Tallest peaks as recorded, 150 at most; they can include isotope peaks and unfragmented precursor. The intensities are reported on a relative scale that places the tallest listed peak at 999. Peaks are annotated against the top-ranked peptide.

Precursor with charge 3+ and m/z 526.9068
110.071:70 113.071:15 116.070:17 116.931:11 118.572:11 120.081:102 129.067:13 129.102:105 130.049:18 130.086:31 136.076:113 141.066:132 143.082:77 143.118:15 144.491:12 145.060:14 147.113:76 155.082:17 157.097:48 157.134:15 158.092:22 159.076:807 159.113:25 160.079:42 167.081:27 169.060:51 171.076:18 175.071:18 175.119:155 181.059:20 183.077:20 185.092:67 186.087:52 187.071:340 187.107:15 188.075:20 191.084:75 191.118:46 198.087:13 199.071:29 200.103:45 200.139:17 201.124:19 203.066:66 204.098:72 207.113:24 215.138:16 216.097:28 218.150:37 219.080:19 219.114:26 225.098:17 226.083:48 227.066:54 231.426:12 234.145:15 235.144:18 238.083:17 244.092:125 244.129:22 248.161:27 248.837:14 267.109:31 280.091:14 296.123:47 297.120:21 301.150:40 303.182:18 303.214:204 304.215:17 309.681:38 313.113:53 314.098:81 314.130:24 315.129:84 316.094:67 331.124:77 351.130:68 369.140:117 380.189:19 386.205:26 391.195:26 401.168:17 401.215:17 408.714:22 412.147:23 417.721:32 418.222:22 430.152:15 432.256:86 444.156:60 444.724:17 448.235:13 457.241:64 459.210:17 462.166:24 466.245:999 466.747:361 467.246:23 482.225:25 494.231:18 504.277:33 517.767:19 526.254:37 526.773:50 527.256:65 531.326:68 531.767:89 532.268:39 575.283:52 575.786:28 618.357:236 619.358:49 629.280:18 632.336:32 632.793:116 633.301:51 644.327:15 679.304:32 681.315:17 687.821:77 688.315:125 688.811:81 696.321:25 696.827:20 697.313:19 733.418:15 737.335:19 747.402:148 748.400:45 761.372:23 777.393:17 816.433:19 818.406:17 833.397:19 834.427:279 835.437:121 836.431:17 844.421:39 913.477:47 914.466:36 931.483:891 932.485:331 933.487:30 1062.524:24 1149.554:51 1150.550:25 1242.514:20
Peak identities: 175.119 = y1 +R; 303.214 = y2 +K; 432.256 = y3 +E; 531.326 = y4 +V; 618.357 = y5 +S; 309.681 = y5++; 747.402 = y6 +E; 834.427 = y7 +S; 417.721 = y7++; 931.483 = y8 +P; 466.245 = y8++; 1062.524 = y9 +M; 531.767 = y9++; 1149.554 = y10 +S; 575.283 = y10++; 632.793 = y11++ +D; 187.071 = b2 +DA; 315.129 = b3 +Q; 430.152 = b4 +D; 158.092 = y1-NH3; 408.714 = y7-H2O++; 913.477 = y8-H2O; 914.466 = y8-NH3; 457.241 = y8-H2O++; 687.821 = y12-H2O++; 688.315 = y12-NH3++; 169.060 = b2-H2O; 297.120 = b3-H2O; 412.147 = b4-H2O; 159.076 = a2; 157.097 = internal PS-CO; 159.113 = internal SV-CO; 167.081 = internal PS-H2O; 175.071 = internal DS-CO; 185.092 = internal PS; 187.107 = internal SV; 191.084 = internal SM-CO; 200.103 = internal AQ; 203.066 = internal DS; 216.097 = internal QD-CO; 219.080 = internal SM; 244.092 = internal QD; 313.113 = internal QDS-H2O; 331.124 = internal QDS; 401.168 = internal PSES; 462.166 = internal QDSM; 629.280 = internal PSESVE; 160.079 = a2 M+1; 188.075 = b2 M+1; 304.215 = y2 M+1; 418.222 = y7++ M+1; 466.747 = y8++ M+1; 467.246 = y8++ M+2; 532.268 = y9++ M+1; 575.786 = y10++ M+1; 619.358 = y5 M+1; 688.811 = y12-NH3++ M+1; 748.400 = y6 M+1; 835.437 = y7 M+1; 932.485 = y8 M+1; 933.487 = y8 M+2; 1150.550 = y10 M+1
Leading candidate: DAQDSMPSESVEKR
Estimated confidence: firm
Modifications: none
Molecular formula: C62H103N19O27S
Calculated monoisotopic mass: 1577.6992 Da
Precursor error: -0.4 ppm
Bond coverage: 12 of 13
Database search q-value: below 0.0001
Order taken from the database: D1-A2

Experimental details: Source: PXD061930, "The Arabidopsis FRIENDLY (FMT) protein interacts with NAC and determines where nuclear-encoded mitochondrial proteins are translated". Taxonomy: Arabidopsis thaliana. Proteins were cut into peptides with trypsin. Measured on Q Exactive Plus.